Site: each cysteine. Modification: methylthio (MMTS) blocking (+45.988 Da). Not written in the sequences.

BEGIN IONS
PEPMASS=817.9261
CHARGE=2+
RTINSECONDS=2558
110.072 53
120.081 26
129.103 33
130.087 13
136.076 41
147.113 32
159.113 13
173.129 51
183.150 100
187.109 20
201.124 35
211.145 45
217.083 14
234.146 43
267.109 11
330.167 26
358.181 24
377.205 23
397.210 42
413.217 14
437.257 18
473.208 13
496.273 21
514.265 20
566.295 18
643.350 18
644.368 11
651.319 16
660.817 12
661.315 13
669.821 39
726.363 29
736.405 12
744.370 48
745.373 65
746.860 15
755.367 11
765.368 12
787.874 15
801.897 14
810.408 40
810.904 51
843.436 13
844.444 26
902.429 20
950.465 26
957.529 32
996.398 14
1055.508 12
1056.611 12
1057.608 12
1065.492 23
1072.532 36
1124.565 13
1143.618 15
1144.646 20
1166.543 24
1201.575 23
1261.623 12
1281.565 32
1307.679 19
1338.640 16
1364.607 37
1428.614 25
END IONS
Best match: SIEYSVIVPAYHEK
Confidence: 0.90
Not ruled out: -
Modified residues: none
Elemental formula: C76H115N17O23
Error: +1.5 ppm
Intensity explained: 25%
Stretches of unproven order: S1-I2, Y4-I7, P9-Y11, H12-E13
Fragment ions: imm. H at 110.07 | y1-H2O at 129.10 | y1-NH3 at 130.09 | imm. Y at 136.08 | y1 at 147.11 | a2 at 173.13 | b2 at 201.12 | b3 at 330.17 | y3 at 413.22 | b6-H2O at 661.32 | y6-H2O at 726.36 | y6 at 744.37 | y7 at 843.44

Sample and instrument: This sample is of Saccharomyces cerevisiae origin. The sample: material: mitochondria; method: Orbitrap Exploris 480, DDA positive mode. Protease: trypsin.